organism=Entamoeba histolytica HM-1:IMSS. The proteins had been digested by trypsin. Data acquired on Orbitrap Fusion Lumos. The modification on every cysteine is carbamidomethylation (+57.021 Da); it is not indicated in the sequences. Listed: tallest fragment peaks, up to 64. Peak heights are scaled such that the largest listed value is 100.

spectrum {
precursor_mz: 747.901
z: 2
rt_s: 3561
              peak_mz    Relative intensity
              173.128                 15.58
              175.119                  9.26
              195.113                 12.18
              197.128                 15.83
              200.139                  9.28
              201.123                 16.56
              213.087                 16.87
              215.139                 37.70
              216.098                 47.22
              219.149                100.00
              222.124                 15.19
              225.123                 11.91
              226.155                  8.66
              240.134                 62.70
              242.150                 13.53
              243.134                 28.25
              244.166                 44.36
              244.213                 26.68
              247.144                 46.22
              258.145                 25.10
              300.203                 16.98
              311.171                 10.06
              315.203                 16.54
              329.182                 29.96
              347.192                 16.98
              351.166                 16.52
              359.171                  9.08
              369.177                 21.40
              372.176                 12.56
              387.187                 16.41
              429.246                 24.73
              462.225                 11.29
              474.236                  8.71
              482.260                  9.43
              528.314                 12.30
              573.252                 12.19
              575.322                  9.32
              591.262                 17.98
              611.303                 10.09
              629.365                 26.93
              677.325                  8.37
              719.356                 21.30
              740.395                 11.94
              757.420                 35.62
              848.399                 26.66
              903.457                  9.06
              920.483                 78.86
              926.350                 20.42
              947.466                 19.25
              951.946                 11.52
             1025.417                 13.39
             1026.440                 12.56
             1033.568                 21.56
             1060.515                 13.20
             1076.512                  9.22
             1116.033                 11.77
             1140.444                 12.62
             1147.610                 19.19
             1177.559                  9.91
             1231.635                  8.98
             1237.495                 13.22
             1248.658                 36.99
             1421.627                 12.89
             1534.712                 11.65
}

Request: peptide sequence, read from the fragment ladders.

Precursor m/z 747.901, charge 2+, neutral mass 1493.787 Da.

The y series goes from the C-terminus, and its starting value is water plus a proton (19.018):
y2 244.166: +225.148 = a gap that fits K + P (order open)
y3 315.203: +71.037 = A
y4 429.246: +114.043 = N
y5 528.314: +99.068 = V
y6 629.365: +101.051 = T
y7 757.420: +128.055 = Q
y8 920.483: +163.063 = Y
y9 1033.568: +113.085 = L/I
y10 1147.610: +114.042 = N
y11 1248.658: +101.048 = T
MH+ - last y ion: 246.14 = a gap that fits F + V (order open)

b-ion series, N-terminus onward, starting at 1.007 (a proton):
b2 247.144: +246.137 = a gap that fits F + V (order open)
b? 575.322: +328.178 = an unassigned stretch

What the steps support is <246.137>TNLYQTVNA<225.148>; they leave the rest open. I and L are not distinguished.

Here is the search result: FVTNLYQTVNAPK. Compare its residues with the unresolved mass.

- FV: calculated 246.137, observed 246.137
- PK: calculated 225.148, observed 225.148
Peptide mass: 1493.788 Da (calculated).

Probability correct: 0.99
Fragment matches:
* 219.149 = a2
* 226.155 = y2-H2O
* 244.166 = y2
* 247.144 = b2
* 311.171 = int. TNL-H2O
* 315.203 = y3
* 329.182 = int. TNL
* 429.246 = y4
* 528.314 = y5
* 575.322 = b5
* 629.365 = y6
* 740.395 = y7-NH3
* 757.420 = y7
* 903.457 = y8-NH3
* 920.483 = y8
* 1033.568 = y9
* 1147.610 = y10
* 1231.635 = y11-NH3
* 1248.658 = y11